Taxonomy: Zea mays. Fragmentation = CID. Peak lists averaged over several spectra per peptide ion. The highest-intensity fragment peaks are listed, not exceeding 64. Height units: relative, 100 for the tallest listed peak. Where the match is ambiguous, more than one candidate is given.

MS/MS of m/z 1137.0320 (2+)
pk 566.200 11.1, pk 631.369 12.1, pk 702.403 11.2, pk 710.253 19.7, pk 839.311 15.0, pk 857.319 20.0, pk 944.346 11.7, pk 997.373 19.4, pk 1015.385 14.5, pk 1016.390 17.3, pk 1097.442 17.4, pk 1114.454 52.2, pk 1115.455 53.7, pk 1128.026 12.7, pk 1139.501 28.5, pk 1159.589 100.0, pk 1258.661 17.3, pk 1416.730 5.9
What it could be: {"DSEYAGSFSAVPSSN[Deamidated]AAGGTLVGK": "90%"}
Order taken from the database: D1-A5, G6-S7, P12-A16, G18-K24
Fragment ions:
631.37 → y(7)
702.40 → y(8)
1159.59 → y(13)
566.20 → b(5)
710.25 → b(7)
857.32 → b(8)
944.35 → b(9)
1015.39 → b(10)
1114.45 → b(11)
839.31 → b(8)-H2O
997.37 → b(10)-H2O
1016.39 → b(10) isotope
1115.46 → b(11) isotope